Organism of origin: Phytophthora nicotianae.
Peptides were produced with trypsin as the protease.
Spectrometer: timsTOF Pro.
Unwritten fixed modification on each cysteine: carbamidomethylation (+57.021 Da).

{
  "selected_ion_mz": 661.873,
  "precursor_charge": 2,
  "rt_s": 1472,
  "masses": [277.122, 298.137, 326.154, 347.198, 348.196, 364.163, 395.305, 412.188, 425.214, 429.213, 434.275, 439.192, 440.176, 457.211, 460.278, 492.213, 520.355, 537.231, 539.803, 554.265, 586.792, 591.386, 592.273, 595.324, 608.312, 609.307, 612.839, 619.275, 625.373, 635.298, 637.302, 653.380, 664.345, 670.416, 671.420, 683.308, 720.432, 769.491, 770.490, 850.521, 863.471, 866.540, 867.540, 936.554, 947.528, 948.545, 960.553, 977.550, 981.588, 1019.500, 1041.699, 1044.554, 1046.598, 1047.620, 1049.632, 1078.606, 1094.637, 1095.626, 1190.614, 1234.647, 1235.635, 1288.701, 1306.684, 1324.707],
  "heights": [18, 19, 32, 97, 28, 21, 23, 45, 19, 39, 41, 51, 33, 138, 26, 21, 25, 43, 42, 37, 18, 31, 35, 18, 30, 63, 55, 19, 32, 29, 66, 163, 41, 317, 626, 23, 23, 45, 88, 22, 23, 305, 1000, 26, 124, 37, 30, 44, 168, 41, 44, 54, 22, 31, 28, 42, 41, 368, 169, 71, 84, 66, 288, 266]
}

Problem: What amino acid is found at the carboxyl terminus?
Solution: K, lysine.

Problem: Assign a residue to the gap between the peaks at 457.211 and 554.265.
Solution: Gap: 97.054 | Match: proline (P) | Residue mass: 97.053

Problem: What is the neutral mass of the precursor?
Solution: That works out to 1321.731 Da: (m/z − 1.00728) × 2.

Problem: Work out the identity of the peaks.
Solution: {"347.20": "y3", "429.21": "a4", "439.19": "b4-H2O", "440.18": "b4-NH3", "457.21": "b4", "460.28": "y4", "520.36": "PVPLI internal", "537.23": "b5-NH3", "554.27": "b5", "670.42": "y6", "769.49": "y7", "863.47": "b8", "866.54": "y8", "1094.64": "y10"}

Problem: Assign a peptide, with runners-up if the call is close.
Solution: VENNPVPLIAEK
Estimated confidence: 99%
Not ruled out: none

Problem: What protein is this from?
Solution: DUF4833 domain-containing protein (AM587_10017185, W2GP35), residues 8 to 19 (other genes whose proteins hold it: 1).

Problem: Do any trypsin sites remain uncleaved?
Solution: None.

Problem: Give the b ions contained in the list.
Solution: b4, b5 and b8.